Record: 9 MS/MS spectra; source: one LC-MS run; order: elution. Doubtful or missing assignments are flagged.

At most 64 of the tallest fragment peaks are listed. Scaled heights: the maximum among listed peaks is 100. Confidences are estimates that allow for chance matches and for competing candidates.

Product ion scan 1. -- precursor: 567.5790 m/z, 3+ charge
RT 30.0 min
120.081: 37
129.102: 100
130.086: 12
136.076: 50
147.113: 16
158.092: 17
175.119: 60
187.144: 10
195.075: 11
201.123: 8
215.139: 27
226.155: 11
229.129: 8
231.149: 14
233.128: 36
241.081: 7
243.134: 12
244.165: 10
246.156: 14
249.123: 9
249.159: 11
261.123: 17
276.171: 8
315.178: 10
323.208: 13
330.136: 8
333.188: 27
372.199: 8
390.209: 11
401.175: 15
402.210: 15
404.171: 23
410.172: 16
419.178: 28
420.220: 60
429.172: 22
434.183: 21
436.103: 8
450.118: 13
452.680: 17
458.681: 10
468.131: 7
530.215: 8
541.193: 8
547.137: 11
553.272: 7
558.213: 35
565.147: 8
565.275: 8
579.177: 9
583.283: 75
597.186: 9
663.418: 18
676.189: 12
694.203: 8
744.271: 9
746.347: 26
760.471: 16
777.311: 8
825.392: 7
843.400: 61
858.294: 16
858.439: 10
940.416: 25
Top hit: KFEEEGNPYYSSAR plus an aluminium ion in place of three protons (+23.958 Da), site not determined
Assignment confidence: 90%
Runners-up: none in contention
Ion assignments: 120.081 = imm. F, 136.076 = imm. Y, 158.092 = y1-NH3+, 175.119 = y1+, 229.129 = y2-NH3+, 233.128 = PY-CO internal, 246.156 = y2+, 261.123 = PY internal, 276.171 = b2+, 315.178 = y3-H2O+, 333.188 = y3+, 401.175 = a3+, 402.210 = y4-H2O+, 420.220 = y4+, 429.172 = b3+, 530.215 = a4+, 558.213 = b4+, 565.275 = y5-H2O+, 583.283 = y5+, 744.271 = b6+, 746.347 = y6+, 825.392 = y7-H2O+, 843.400 = y7+, 940.416 = y8-NH3+

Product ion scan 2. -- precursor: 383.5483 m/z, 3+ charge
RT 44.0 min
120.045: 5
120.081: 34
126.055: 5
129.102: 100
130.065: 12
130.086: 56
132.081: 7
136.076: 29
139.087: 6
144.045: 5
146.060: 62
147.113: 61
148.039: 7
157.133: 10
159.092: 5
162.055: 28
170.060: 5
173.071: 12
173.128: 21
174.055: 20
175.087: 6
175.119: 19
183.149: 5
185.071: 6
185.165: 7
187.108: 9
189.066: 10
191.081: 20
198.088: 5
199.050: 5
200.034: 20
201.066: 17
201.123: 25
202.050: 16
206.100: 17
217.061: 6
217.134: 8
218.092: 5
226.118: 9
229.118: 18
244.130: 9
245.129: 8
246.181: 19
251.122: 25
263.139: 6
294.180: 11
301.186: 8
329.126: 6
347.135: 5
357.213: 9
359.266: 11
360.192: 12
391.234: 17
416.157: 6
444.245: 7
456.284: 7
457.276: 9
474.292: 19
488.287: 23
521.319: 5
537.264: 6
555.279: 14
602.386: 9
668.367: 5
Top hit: W[Dioxidation]QSLKDLVK
Assignment confidence: 90%
Runners-up: none in contention
Precursor error: -0.6 ppm
Stretches of unproven order: W1-Q2, S3-L4
Ion assignments: 129.102 = y1-H2O+, 130.086 = y1-NH3+, 147.113 = y1+, 159.092 = imm. W, 191.081 = a1+, 246.181 = y2+, 329.126 = b2-H2O+, 347.135 = b2+, 357.213 = LKD internal, 359.266 = y3+, 416.157 = b3-H2O+, 444.245 = SLKD internal, 456.284 = y4-H2O+, 457.276 = y8-NH3++, 474.292 = y4+, 602.386 = y5+

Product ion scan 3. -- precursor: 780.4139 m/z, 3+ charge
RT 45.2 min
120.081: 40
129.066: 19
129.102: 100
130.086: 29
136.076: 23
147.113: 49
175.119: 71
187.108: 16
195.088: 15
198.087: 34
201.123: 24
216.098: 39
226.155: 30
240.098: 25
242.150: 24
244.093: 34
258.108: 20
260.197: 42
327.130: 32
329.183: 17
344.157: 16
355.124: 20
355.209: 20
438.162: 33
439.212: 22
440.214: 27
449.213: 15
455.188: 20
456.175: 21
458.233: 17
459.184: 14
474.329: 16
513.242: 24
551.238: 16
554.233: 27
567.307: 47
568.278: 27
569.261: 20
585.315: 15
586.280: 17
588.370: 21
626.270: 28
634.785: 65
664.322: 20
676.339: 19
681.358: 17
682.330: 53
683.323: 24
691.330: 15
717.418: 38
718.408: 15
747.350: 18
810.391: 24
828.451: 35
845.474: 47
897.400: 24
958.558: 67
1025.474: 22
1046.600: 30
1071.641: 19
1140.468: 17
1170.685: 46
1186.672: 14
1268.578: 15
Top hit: KPFGHN[Deamidated]QSQQDILQENTILK
Assignment confidence: 85%
Runners-up: none in contention
Precursor error: +12.0 ppm
Stretches of unproven order: K1-P2, F3-H5, T17-I18
Ion assignments: 120.081 = imm. F, 129.102 = y1-H2O+, 130.086 = y1-NH3+, 147.113 = y1+, 195.088 = GH internal, 198.087 = QS-H2O internal, 216.098 = QS internal, 226.155 = b2+, 240.098 = QE-H2O internal, 242.150 = LQ internal, 244.093 = N[Deamidated]Q internal, 258.108 = QE internal, 260.197 = y2+, 329.183 = NTI internal, 344.157 = QSQ internal, 355.209 = b3-H2O+, 439.212 = PFGH internal, 440.214 = b8-H2O++, 449.213 = b8++, 459.184 = N[Deamidated]QSQ internal, 474.329 = y4+, 513.242 = b9++, 554.233 = PFGHN[Deamidated] internal, 567.307 = b5+, 588.370 = y5+, 626.270 = b11-NH3++, 634.785 = b11++, 664.322 = b6-H2O+, 682.330 = b6+, 691.330 = b12++, 717.418 = y6+, 810.391 = b7+, 828.451 = y7-NH3+, 845.474 = y7+, 958.558 = y8+, 1025.474 = b9+, 1071.641 = y9+, 1186.672 = y10+, 1268.578 = b11+

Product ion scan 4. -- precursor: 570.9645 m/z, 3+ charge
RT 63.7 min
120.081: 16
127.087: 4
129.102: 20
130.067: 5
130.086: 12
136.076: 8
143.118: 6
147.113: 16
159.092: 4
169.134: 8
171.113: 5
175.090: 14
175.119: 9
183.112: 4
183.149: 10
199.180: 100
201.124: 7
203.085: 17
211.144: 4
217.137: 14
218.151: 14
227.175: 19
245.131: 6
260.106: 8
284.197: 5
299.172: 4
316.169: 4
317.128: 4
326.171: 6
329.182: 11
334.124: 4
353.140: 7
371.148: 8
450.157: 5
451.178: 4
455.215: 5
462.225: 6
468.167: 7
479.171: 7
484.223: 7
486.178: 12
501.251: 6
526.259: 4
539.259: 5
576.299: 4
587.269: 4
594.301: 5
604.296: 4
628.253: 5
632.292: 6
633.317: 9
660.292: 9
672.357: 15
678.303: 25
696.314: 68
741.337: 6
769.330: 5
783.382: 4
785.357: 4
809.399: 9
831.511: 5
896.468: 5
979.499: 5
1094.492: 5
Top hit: LIMAMQTLIPIDEAK with an aluminium ion in place of three protons (+23.958 Da) (unlocalised)
Assignment confidence: 90%
Runners-up: none in contention
Ion assignments: 129.102 = y1-H2O+, 130.086 = y1-NH3+, 147.113 = y1+, 175.090 = MA-CO internal, 183.149 = IP-CO internal, 199.180 = a2+, 201.124 = y2-NH3+, 203.085 = MA internal, 211.144 = IP internal, 217.137 = IM-CO internal, 218.151 = y2+, 227.175 = b2+, 245.131 = IM internal, 260.106 = MQ internal, 316.169 = IMA internal, 326.171 = PID internal, 334.124 = MAM internal, 353.140 = y3-H2O+, 371.148 = y3+, 468.167 = y4-H2O+, 479.171 = PIDE[Cation:Al] internal, 486.178 = y4+, 576.299 = y10++, 678.303 = y6-H2O+, 696.314 = y6+, 809.399 = y7+

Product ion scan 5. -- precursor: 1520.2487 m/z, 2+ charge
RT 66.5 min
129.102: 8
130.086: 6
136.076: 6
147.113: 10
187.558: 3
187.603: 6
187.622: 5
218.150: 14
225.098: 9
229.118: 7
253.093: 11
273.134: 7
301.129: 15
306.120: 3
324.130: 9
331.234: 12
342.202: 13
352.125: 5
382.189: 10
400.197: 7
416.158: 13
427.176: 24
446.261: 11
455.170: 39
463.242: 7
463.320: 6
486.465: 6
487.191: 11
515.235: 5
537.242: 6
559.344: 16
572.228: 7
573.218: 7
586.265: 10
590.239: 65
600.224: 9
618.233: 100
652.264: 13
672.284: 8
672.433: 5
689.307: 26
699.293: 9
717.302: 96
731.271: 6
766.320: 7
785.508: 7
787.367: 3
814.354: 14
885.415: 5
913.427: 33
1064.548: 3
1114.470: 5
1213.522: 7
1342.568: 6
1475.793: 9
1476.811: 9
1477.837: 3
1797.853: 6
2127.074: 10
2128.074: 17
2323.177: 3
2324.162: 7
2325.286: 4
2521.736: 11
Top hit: MADHYVPVPGGPNNN[Deamidated]NYANVELILDIAK
Assignment confidence: 30%
Runners-up: MADHYVPVPGGPNNNNYAN[Deamidated]VELILDIAK (20%); MADHYVPVPGGPN[Deamidated]NNNYANVELILDIAK (15%); MADHYVPVPGGPNNNN[Deamidated]YANVELILDIAK (10%)
The site of the modification is ambiguous.
Ion assignments (first sequence): 129.102 = y1-H2O+, 130.086 = y1-NH3+, 136.076 = imm. Y, 147.113 = y1+, 218.150 = y2+, 225.098 = DH-CO internal, 229.118 = VE internal, 253.093 = DH internal, 273.134 = HY-CO internal, 301.129 = HY internal, 324.130 = ADH internal, 331.234 = y3+, 342.202 = VEL internal, 400.197 = HYV internal, 416.158 = DHY internal, 427.176 = a4+, 446.261 = y4+, 455.170 = b4+, 487.191 = ADHY internal, 537.242 = PGGPNN internal, 559.344 = y5+, 590.239 = a5+, 600.224 = b5-H2O+, 618.233 = b5+, 672.433 = y6+, 689.307 = a6+, 699.293 = b6-H2O+, 717.302 = b6+, 785.508 = y7+, 814.354 = b7+, 913.427 = b8+, 2127.074 = y20+, 2128.074 = y20+ 13C, 2323.177 = y22+, 2324.162 = y22+ 13C

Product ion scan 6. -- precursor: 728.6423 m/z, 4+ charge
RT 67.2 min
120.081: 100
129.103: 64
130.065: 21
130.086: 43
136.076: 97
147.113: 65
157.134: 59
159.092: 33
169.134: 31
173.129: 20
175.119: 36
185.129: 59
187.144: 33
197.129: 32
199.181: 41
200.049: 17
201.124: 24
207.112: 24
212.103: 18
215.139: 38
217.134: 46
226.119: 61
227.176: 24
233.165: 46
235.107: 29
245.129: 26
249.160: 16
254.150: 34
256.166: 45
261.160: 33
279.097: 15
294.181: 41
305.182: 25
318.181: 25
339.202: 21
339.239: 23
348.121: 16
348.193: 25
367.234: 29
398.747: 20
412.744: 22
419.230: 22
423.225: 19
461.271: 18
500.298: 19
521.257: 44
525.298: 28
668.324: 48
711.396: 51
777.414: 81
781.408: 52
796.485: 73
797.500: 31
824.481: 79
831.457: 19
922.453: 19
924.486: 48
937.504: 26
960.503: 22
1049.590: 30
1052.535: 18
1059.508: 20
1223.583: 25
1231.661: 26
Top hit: PFVRPNLPQLLTLAEYHEQEEIFK
Assignment confidence: 90%
Runners-up: none in contention
Precursor error: +4.2 ppm
Stretches of unproven order: P1-F2, V3-R4, P5-N6, L10-Y16, E18-I22
Ion assignments: 120.081 = imm. F, 129.103 = y1-H2O+, 130.086 = y1-NH3+, 136.076 = imm. Y, 147.113 = y1+, 217.134 = a2+, 245.129 = b2+, 294.181 = y2+, 339.202 = LPQ internal, 412.744 = b7++, 461.271 = b8++, 500.298 = b4+, 521.257 = y8-H2O++, 525.298 = b9++, 711.396 = b6+, 796.485 = a7+, 824.481 = b7+, 922.453 = y7+, 1049.590 = b9+, 1059.508 = y8+

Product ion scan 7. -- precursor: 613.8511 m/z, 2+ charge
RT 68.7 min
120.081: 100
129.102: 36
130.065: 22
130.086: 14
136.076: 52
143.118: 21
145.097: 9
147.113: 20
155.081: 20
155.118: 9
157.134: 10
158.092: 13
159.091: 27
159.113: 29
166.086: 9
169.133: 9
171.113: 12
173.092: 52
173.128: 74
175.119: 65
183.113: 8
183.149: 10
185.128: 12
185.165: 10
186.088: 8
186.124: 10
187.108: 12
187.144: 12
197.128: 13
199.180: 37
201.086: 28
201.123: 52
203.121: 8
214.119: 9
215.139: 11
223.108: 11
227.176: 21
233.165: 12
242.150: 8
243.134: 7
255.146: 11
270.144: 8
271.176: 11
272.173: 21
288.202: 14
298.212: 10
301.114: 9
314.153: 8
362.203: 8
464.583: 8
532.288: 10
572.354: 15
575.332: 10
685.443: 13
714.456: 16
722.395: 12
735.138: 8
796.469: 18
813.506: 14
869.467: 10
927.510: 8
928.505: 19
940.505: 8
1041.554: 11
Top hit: SIVMQ[Ammonia-loss]IVNALR
Assignment confidence: 40%
Runners-up: none in contention
Ion assignments: 158.092 = y1-NH3+, 173.128 = a2+, 175.119 = y1+, 183.113 = b2-H2O+, 201.123 = b2+, 271.176 = y2-NH3+, 288.202 = y2+, 572.354 = y5+, 685.443 = y6+, 796.469 = y7+, 927.510 = y8+

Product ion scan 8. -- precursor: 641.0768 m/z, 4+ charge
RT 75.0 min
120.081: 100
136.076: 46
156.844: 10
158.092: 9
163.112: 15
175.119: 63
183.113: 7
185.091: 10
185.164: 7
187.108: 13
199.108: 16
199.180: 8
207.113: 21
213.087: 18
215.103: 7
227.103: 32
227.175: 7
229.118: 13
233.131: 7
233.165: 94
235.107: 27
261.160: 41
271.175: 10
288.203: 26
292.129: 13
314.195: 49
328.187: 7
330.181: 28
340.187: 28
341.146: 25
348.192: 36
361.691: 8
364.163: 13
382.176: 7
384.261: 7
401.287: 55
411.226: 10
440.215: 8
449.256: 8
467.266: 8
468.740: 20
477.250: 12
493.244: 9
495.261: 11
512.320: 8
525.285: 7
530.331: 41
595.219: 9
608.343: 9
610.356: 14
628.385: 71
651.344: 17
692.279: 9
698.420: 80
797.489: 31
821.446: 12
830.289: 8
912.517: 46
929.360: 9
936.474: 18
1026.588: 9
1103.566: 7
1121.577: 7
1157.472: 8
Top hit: LFSFLYQSSPDQVIDVAPELLR + an aluminium ion in place of three protons (+23.958 Da) (site open)
Assignment confidence: 90%
Runners-up: none in contention
Ion assignments: 120.081 = imm. F, 136.076 = imm. Y, 158.092 = y1-NH3+, 175.119 = y1+, 185.091 = SP internal, 187.108 = DV-CO internal, 199.180 = LL-CO internal, 207.113 = FS-CO internal, 213.087 = PD internal, 215.103 = DV internal, 227.175 = LL internal, 229.118 = ID internal, 233.165 = a2+, 235.107 = FS internal, 261.160 = b2+, 271.175 = y2-NH3+, 288.203 = y2+, 292.129 = YQ internal, 328.187 = VID internal, 330.181 = b3-H2O+, 341.146 = PDQ internal, 348.192 = b3+, 361.691 = y6++, 364.163 = FSF-H2O internal, 382.176 = FSF internal, 384.261 = y3-NH3+, 401.287 = y3+, 411.226 = y7++, 440.215 = PDQV internal, 467.266 = a4+, 468.740 = y8++, 477.250 = b4-H2O+, 495.261 = b4+, 525.285 = y9++, 608.343 = b5+, 651.344 = y5+, 821.446 = y7+, 936.474 = y8+

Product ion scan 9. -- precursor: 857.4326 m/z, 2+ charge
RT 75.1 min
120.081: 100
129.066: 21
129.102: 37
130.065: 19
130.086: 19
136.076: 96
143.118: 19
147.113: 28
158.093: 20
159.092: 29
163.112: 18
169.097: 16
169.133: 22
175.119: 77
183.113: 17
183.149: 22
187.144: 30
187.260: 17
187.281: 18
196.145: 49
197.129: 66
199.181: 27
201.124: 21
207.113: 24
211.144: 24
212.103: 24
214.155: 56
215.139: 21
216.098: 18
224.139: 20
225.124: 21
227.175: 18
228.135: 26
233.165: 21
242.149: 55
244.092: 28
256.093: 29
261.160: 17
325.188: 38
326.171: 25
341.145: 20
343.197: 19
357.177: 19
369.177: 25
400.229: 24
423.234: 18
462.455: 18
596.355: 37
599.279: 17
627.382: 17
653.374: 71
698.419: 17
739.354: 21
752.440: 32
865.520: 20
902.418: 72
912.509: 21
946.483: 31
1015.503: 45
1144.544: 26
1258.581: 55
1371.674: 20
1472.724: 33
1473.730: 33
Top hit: QLTLNEIYNW[Oxidation]FTR
Assignment confidence: 75%
Runners-up: none in contention
Ion assignments: 120.081 = imm. F, 136.076 = imm. Y, 158.093 = y1-NH3+, 159.092 = imm. W, 175.119 = y1+, 187.144 = LT-CO internal, 197.129 = LT-H2O internal, 214.155 = a2+, 215.139 = LT internal, 216.098 = NE-CO internal, 224.139 = b2-H2O+, 225.124 = b2-NH3+, 228.135 = LN internal, 242.149 = b2+, 244.092 = NE internal, 325.188 = b3-H2O+, 326.171 = b3-NH3+, 343.197 = b3+, 357.177 = LNE internal, 423.234 = y3+, 739.354 = y5+, 902.418 = y6+, 1015.503 = y7+, 1144.544 = y8+, 1258.581 = y9+, 1371.674 = y10+, 1472.724 = y11+, 1473.730 = y11+ 13C

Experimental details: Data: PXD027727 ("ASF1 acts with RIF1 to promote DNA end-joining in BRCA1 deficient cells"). The sample analysed here came from Homo sapiens. Experimental condition: strain: HEK293T; material: cells; genotype: overexpression of SFB-tagged ASF1B; treatment: bait: SFB-ASF1B; extract: tandem affinity purification. Protease for the digest: trypsin. Fragmentation: HCD; instrument: Q Exactive HF.